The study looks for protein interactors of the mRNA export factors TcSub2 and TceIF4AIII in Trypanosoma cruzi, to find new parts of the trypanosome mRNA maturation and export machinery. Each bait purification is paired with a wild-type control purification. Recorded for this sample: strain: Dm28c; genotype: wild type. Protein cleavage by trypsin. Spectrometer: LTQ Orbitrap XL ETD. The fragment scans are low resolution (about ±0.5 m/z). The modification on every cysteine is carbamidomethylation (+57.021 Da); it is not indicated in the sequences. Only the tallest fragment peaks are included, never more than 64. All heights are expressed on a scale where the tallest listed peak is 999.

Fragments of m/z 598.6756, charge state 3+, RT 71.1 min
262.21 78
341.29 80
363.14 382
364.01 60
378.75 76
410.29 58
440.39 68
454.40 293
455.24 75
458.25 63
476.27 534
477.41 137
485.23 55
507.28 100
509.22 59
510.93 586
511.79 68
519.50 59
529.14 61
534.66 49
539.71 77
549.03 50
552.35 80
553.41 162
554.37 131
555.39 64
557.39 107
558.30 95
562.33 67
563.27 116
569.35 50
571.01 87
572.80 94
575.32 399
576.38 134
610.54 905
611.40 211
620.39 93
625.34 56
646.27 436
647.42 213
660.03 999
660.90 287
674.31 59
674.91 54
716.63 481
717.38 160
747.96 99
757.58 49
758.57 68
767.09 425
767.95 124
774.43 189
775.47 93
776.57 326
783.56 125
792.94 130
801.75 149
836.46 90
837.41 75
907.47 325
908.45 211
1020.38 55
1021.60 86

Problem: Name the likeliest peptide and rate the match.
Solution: {"IPPAQLSEAIQAVLTSR": 0.99}

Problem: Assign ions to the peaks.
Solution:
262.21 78 y2
341.29 80 ?
363.14 382 y3
364.01 60 y3 iso1
378.75 76 ?
410.29 58 ?
440.39 68 ?
454.40 293 b9^2
455.24 75 ?
458.25 63 y4-H2O
476.27 534 y4
477.41 137 y4 iso1
485.23 55 ?
507.28 100 b5
509.22 59 ?
510.93 586 b10^2
511.79 68 ?
519.50 59 ?
529.14 61 ?
534.66 49 ?
539.71 77 ?
549.03 50 ?
552.35 80 ?
553.41 162 ?
554.37 131 ?
555.39 64 ?
557.39 107 y5-H2O
558.30 95 ?
562.33 67 ?
563.27 116 ?
569.35 50 ?
571.01 87 ?
572.80 94 ?
575.32 399 y5
576.38 134 y5 iso1
610.54 905 b12^2
611.40 211 ?
620.39 93 b6
625.34 56 ?
646.27 436 y6
647.42 213 y6 iso1
660.03 999 b13^2
660.90 287 ?
674.31 59 ?
674.91 54 ?
716.63 481 b14^2
717.38 160 ?
747.96 99 ?
757.58 49 ?
758.57 68 ?
767.09 425 b15^2
767.95 124 ?
774.43 189 y7
775.47 93 y7 iso1
776.57 326 ?
783.56 125 y15-H2O^2
792.94 130 y15^2
801.75 149 ?
836.46 90 b8
837.41 75 ?
907.47 325 b9
908.45 211 b9 iso1
1020.38 55 ?
1021.60 86 ?